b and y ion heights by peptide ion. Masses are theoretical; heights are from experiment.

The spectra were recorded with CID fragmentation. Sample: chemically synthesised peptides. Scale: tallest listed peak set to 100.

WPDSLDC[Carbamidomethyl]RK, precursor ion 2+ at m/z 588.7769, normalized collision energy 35
BEGIN PEAKS
- 284.139 (8) "b2"
- 303.214 (4) "y2"
- 346.181 (4) "y5++"
- 389.697 (19) "y6++"
- 399.166 (21) "b3"
- 447.211 (69) "y7++"
- 463.245 (76) "y3"
- 495.737 (100) "y8++"
- 515.724 (30) "b8++"
- 578.271 (40) "y4"
- 599.282 (5) "b5"
- 691.356 (15) "y5"
- 714.309 (68) "b6"
- 778.388 (43) "y6"
- 874.340 (3) "b7"
- 893.415 (32) "y7"
- 990.467 (17) "y8"
- 1030.441 (8) "b8"
END PEAKS

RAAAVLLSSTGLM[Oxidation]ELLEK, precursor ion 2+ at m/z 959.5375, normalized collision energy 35
BEGIN PEAKS
- 276.155 (4) "y2"
- 299.183 (2) "b3"
- 370.220 (12) "b4"
- 389.239 (34) "y3"
- 435.264 (1) "b9++"
- 469.288 (28) "b5"
- 502.324 (38) "y4"
- 514.298 (7) "b11++"
- 568.797 (5) "y10++"
- 570.840 (12) "b12++"
- 582.372 (40) "b6"
- 612.313 (18) "y11++"
- 631.366 (20) "y5"
- 644.358 (14) "b13++"
- 668.855 (18) "y12++"
- 695.456 (100) "b7"
- 725.397 (5) "y13++"
- 765.421 (23) "b15++"
- 778.401 (16) "y6"
- 782.488 (56) "b8"
- 810.450 (6) "y15++"
- 821.963 (5) "b16++"
- 845.968 (14) "y16++"
- 869.520 (26) "b9"
- 886.485 (34) "b17++"
- 891.486 (16) "y7"
- 948.507 (24) "y8"
- 970.568 (22) "b10"
- 1027.589 (22) "b11"
- 1049.555 (14) "y9"
- 1136.587 (19) "y10"
- 1140.674 (67) "b12"
- 1223.619 (39) "y11"
- 1287.709 (24) "b13"
- 1336.703 (10) "y12"
- 1416.752 (42) "b14"
- 1449.787 (13) "y13"
- 1529.836 (35) "b15"
- 1548.855 (4) "y14"
- 1642.920 (36) "b16"
- 1690.930 (4) "y16"
- 1761.967 (5) "y17"
- 1771.962 (38) "b17"
END PEAKS

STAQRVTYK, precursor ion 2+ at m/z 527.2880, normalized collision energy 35
BEGIN PEAKS
- 147.113 (1) "y1"
- 189.087 (3) "b2"
- 260.124 (3) "b3"
- 310.176 (14) "y2"
- 322.180 (1) "b6++"
- 333.700 (1) "y5++"
- 372.704 (1) "b7++"
- 388.183 (1) "b4"
- 397.730 (2) "y6++"
- 411.224 (7) "y3"
- 433.248 (22) "y7++"
- 454.235 (5) "b8++"
- 483.772 (12) "y8++"
- 510.292 (17) "y4"
- 544.284 (8) "b5"
- 643.352 (10) "b6"
- 666.393 (6) "y5"
- 744.400 (25) "b7"
- 794.452 (8) "y6"
- 865.489 (12) "y7"
- 907.463 (100) "b8"
- 966.537 (1) "y8"
END PEAKS

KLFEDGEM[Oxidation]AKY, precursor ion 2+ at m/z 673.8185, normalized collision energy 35
BEGIN PEAKS
- 242.186 (7) "b2"
- 310.176 (13) "y2"
- 317.166 (1) "b5++"
- 329.149 (1) "y5++"
- 381.213 (6) "y3"
- 389.255 (8) "b3"
- 410.198 (1) "b7++"
- 415.173 (1) "y7++"
- 483.715 (5) "b8++"
- 518.297 (15) "b4"
- 519.234 (4) "b9++"
- 528.249 (13) "y4"
- 553.229 (2) "y9++"
- 583.282 (24) "b10++"
- 609.771 (2) "y10++"
- 633.324 (64) "b5"
- 657.291 (3) "y5"
- 690.346 (3) "b6"
- 714.313 (38) "y6"
- 819.388 (18) "b7"
- 829.340 (23) "y7"
- 958.382 (16) "y8"
- 966.424 (26) "b8"
- 1037.461 (100) "b9"
- 1105.451 (53) "y9"
- 1165.556 (8) "b10"
- 1218.535 (31) "y10"
END PEAKS

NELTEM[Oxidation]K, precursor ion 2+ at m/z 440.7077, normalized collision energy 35
BEGIN PEAKS
- 147.113 (11) "y1"
- 244.093 (35) "b2"
- 294.148 (5) "y2"
- 319.165 (6) "y5++"
- 357.177 (19) "b3"
- 383.686 (19) "y6++"
- 423.191 (100) "y3"
- 458.225 (8) "b4"
- 524.238 (40) "y4"
- 587.267 (15) "b5"
- 637.323 (89) "y5"
- 734.303 (10) "b6"
- 766.365 (4) "y6"
END PEAKS

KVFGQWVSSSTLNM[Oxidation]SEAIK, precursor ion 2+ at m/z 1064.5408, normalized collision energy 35
BEGIN PEAKS
- 331.234 (4) "y3"
- 375.239 (4) "b3"
- 432.261 (3) "b4"
- 460.277 (3) "y4"
- 510.269 (1) "b9++"
- 511.763 (1) "y9++"
- 547.309 (6) "y5"
- 555.279 (2) "y10++"
- 560.319 (10) "b5"
- 598.795 (2) "y11++"
- 604.309 (1) "b11++"
- 642.311 (1) "y12++"
- 694.344 (6) "y6"
- 746.398 (24) "b6"
- 784.885 (1) "y14++"
- 791.390 (10) "b14++"
- 808.387 (35) "y7"
- 834.906 (4) "b15++"
- 845.467 (68) "b7"
- 899.427 (5) "b16++"
- 921.471 (16) "y8"
- 932.499 (26) "b8"
- 934.946 (18) "b17++"
- 1000.493 (36) "y18++"
- 1019.531 (25) "b9"
- 1022.519 (22) "y9"
- 1106.563 (6) "b10"
- 1109.551 (25) "y10"
- 1196.583 (33) "y11"
- 1207.611 (11) "b11"
- 1283.615 (100) "y12"
- 1320.695 (25) "b12"
- 1382.683 (47) "y13"
- 1434.738 (10) "b13"
- 1568.762 (34) "y14"
- 1581.773 (5) "b14"
- 1668.805 (2) "b15"
- 1696.821 (5) "y15"
- 1753.843 (12) "y16"
- 1797.848 (9) "b16"
- 1868.885 (5) "b17"
- 1900.911 (4) "y17"
- 1981.969 (6) "b18"
END PEAKS

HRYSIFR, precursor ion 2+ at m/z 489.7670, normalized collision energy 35
BEGIN PEAKS
- 175.119 (35) "y1"
- 272.635 (2) "b4++"
- 294.167 (22) "b2"
- 322.187 (6) "y2"
- 329.177 (6) "b5++"
- 343.187 (7) "y5++"
- 402.711 (47) "b6++"
- 421.238 (21) "y6++"
- 435.271 (3) "y3"
- 457.231 (11) "b3"
- 522.303 (14) "y4"
- 544.263 (4) "b4"
- 657.347 (23) "b5"
- 685.367 (100) "y5"
- 804.415 (73) "b6"
- 841.468 (2) "y6"
END PEAKS

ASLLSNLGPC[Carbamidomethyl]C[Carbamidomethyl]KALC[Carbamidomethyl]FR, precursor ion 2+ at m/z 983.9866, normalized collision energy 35
BEGIN PEAKS
- 322.187 (3) "y2"
- 385.245 (2) "b4"
- 472.277 (1) "b5"
- 482.218 (14) "y3"
- 586.320 (2) "b6"
- 595.302 (14) "y4"
- 606.278 (3) "y9++"
- 634.788 (8) "y10++"
- 651.321 (1) "b12++"
- 666.339 (18) "y5"
- 686.839 (1) "b13++"
- 691.331 (8) "y11++"
- 699.404 (7) "b7"
- 748.352 (8) "y12++"
- 756.425 (1) "b8"
- 791.868 (19) "y13++"
- 794.434 (6) "y6"
- 823.397 (1) "b15++"
- 848.410 (16) "y14++"
- 853.478 (2) "b9"
- 896.931 (2) "b16++"
- 904.952 (5) "y15++"
- 948.468 (4) "y16++"
- 954.465 (6) "y7"
- 1013.508 (1) "b10"
- 1114.495 (2) "y8"
- 1173.539 (1) "b11"
- 1211.548 (46) "y9"
- 1268.570 (100) "y10"
- 1301.634 (2) "b12"
- 1372.671 (5) "b13"
- 1381.654 (16) "y11"
- 1485.755 (9) "b14"
- 1495.697 (10) "y12"
- 1582.729 (11) "y13"
- 1645.786 (3) "b15"
- 1695.813 (1) "y14"
- 1792.854 (2) "b16"
- 1808.897 (1) "y15"
- 1895.929 (1) "y16"
END PEAKS

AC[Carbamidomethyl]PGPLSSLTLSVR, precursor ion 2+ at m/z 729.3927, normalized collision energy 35
BEGIN PEAKS
- 232.075 (1) "b2"
- 274.187 (1) "y2"
- 329.128 (1) "b3"
- 361.219 (1) "y3"
- 386.149 (1) "b4"
- 388.237 (1) "y7++"
- 474.303 (1) "y4"
- 483.202 (1) "b5"
- 488.295 (1) "y9++"
- 536.822 (1) "y10++"
- 565.332 (1) "y11++"
- 575.351 (1) "y5"
- 596.286 (1) "b6"
- 613.859 (100) "y12++"
- 683.318 (1) "b7"
- 688.435 (1) "y6"
- 693.874 (2) "y13++"
- 770.350 (1) "b8"
- 775.467 (2) "y7"
- 862.499 (2) "y8"
- 883.434 (1) "b9"
- 975.583 (1) "y9"
- 984.482 (1) "b10"
- 1072.636 (3) "y10"
- 1097.566 (1) "b11"
- 1129.658 (1) "y11"
- 1184.598 (1) "b12"
- 1226.710 (11) "y12"
- 1283.666 (1) "b13"
- 1386.741 (1) "y13"
END PEAKS